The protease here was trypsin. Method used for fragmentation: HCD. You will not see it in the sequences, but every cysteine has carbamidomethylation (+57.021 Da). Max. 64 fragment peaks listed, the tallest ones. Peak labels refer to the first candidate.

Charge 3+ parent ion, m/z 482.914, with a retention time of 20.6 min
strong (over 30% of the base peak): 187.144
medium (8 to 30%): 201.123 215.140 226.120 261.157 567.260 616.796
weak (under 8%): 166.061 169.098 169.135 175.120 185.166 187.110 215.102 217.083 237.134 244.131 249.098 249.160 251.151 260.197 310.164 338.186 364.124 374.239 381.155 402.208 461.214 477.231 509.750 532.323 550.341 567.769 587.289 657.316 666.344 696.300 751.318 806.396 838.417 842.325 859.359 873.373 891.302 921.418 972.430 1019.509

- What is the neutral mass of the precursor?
  1445.720 Da = 3 × (m/z − 1.00728).

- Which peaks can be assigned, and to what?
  {"261.16": "y2 +NK", "374.24": "y3 +L", "666.34": "y5 +EY", "402.21": "y6++ +H", "509.75": "y8++ +TN", "567.26": "y9++ +D", "616.80": "y10++ +V", "215.14": "b2 +TL", "244.13": "y2-NH3", "187.14": "a2", "477.23": "precursor-NH3+++", "215.10": "internal VD", "217.08": "internal DT"}

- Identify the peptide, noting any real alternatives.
  - TLVDTNHEYLNK (very strong, 99%)

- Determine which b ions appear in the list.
  b2.

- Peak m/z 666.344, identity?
  Ion y5 is the peak at m/z 666.344: the last 5 residues (EYLNK), charge 1+.

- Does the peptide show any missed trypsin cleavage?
  No.

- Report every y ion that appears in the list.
  y2, y3, y5, y6, y8, y9 and y10.